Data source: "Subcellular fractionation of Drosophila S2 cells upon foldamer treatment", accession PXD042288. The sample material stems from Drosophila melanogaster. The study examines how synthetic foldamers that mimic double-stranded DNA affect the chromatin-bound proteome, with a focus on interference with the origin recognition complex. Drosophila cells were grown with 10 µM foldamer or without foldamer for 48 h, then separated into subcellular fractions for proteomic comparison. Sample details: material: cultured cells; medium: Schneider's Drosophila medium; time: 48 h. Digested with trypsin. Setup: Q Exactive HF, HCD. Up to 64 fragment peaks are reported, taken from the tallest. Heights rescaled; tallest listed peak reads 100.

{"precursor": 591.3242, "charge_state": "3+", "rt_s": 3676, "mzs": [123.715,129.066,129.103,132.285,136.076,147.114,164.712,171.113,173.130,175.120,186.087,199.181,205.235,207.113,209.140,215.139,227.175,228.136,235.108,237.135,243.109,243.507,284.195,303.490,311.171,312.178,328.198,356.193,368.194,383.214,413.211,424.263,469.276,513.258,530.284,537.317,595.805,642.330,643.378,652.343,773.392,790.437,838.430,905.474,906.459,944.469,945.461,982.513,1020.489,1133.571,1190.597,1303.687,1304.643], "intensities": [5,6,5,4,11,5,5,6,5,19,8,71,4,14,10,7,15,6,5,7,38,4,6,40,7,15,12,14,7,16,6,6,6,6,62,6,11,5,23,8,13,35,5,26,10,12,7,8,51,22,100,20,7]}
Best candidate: LLGGQIGLDDFIFAHR (confidence 99%)
PTMs: none; Precursor error: +5.1 ppm; Share of listed intensity explained: 70%; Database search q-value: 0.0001; Protein: GH21964p (kermit, Q7JX82); Position in protein: 107-122; Species: Drosophila melanogaster; Order not shown by the fragments: G4-Q5, F11-I12
Peak identities:
m/z 175.120: y1
m/z 312.178: y2
m/z 383.214: y3
m/z 530.284: y4
m/z 790.437: y6
m/z 905.474: y7
m/z 1020.489: y8
m/z 1133.571: y9
m/z 1190.597: y10
m/z 595.805: y10++
m/z 1303.687: y11
m/z 652.343: y11++
m/z 773.392: y14++
m/z 227.175: b2
m/z 284.195: b3
m/z 469.276: b5
m/z 982.513: b10
m/z 513.258: y4-NH3
m/z 199.181: a2
m/z 171.113: int. LG
m/z 186.087: int. GQ
m/z 228.136: int. LGG
m/z 243.109: int. GGQ
m/z 356.193: int. LGGQ